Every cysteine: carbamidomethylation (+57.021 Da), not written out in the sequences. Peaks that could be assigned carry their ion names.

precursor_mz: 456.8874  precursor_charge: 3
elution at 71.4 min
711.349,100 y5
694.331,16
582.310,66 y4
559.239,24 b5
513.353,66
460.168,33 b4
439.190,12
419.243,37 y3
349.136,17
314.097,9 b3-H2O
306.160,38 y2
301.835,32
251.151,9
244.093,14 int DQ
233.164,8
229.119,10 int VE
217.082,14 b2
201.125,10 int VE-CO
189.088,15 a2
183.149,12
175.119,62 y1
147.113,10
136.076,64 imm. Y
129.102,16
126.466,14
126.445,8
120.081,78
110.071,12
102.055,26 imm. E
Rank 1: DTDQVVEYLMR
ID confidence: confident, 99%
Lower-ranked matches: none close
Chemical formula: C58H93N15O21S
Precursor mass error: +0.9 ppm
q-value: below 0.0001
Observed mass: 1367.640 Da
Stretches of unproven order: D1-T2, D3-Q4

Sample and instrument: Organism: Sordaria macrospora. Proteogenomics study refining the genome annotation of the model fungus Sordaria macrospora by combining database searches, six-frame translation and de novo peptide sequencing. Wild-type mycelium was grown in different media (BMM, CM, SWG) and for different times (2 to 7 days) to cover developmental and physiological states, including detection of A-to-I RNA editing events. Recorded for this sample: strain: R19027 (wild type); genotype: wild type; genome: PRJNA391581; material: mycelium; time: 7 days; medium: BMM liquid medium; method: trypsin digestion, pH 8. Proteins were subjected to digestion with trypsin.